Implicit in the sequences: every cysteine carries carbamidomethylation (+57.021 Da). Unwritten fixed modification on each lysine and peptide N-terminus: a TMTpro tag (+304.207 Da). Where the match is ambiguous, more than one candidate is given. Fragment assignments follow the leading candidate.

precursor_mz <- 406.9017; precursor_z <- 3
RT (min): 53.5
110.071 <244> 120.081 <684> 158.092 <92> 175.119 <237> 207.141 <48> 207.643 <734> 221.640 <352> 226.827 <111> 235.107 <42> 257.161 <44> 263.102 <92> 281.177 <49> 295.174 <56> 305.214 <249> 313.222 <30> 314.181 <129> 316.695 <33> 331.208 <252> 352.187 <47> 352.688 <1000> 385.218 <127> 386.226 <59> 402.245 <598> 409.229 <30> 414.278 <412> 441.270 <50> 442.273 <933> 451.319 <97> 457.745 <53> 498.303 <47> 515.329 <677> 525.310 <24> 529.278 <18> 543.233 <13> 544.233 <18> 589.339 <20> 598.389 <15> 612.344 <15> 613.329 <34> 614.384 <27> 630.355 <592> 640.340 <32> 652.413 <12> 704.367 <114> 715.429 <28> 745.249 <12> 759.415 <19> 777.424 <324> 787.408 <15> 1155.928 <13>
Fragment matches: 110.071 (H immonium), 120.081 (F immonium), 158.092 (y1-NH3), 175.119 (y1), 221.640 (b1²⁺), 235.107 (int(FD-CO)), 257.161 (y2-NH3), 263.102 (int(FD)), 295.174 (b2²⁺), 305.214 (tag ion), 314.181 (y3-NH3), 331.208 (y3), 352.688 (b3²⁺), 385.218 (y4-NH3), 402.245 (y4), 409.229 (b4²⁺), 414.278 (a1), 442.273 (b1), 498.303 (y5-NH3), 515.329 (y5), 589.339 (b2), 612.344 (y6-H2O), 613.329 (y6-NH3), 630.355 (y6), 704.367 (b3), 759.415 (y7-H2O), 777.424 (y7)
Match: HFDLAGVR, probability 99%
Share of listed intensity explained: 83%
Bond coverage: 6 of 7
Observed mass: 1217.683 Da
Order taken from the database: G6-V7

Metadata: The peptides come from proteins digested with trypsin. Recorded on Orbitrap Fusion Lumos.